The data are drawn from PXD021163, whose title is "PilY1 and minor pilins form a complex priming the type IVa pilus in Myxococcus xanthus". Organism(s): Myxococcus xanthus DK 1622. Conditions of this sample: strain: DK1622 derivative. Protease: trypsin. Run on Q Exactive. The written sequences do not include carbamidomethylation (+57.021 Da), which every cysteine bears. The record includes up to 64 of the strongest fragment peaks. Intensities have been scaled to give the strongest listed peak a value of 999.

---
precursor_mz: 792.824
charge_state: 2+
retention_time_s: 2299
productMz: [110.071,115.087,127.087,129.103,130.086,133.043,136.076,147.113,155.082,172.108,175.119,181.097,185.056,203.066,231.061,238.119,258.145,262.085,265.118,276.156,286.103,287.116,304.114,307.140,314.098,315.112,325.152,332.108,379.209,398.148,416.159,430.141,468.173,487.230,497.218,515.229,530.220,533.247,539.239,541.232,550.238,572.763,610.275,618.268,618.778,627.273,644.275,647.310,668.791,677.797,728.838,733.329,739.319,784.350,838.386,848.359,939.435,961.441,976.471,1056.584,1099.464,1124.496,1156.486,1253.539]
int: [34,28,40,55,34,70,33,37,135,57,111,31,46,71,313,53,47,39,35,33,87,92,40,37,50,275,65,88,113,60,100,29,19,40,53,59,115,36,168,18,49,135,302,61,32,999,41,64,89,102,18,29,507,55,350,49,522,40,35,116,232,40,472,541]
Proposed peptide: DDTPGCTVEACGFR (99%)
Calculated monoisotopic mass: 1583.6344 Da
Explained intensity: 77%
Bond coverage: 11 of 13
Organism: Myxococcus xanthus
Residues whose order the peaks leave open: G12-F13
Identified fragments: y11²⁺ 627.27, y11 1253.54, y8 939.44, y6 739.32, y10 1156.49, y7 838.39, b2 231.06, y5 610.28, int(PGC) 315.11, y9 1099.46, y4 539.24, int(PG) 155.08, y3 379.21, y1 175.12, y12²⁺ 677.80, int(TPGC) 416.16, y12-H2O²⁺ 668.79, b3 332.11, a2 203.07, imm(C(cam)) 133.04, y11-H2O²⁺ 618.27, int(PGCTV) 515.23, b3-H2O 314.10, y9²⁺ 550.24, int(PGCTVE) 644.28, int(PG-CO) 127.09, a3 304.11, int(CT) 262.09, b5-H2O 468.17, y9-H2O²⁺ 541.23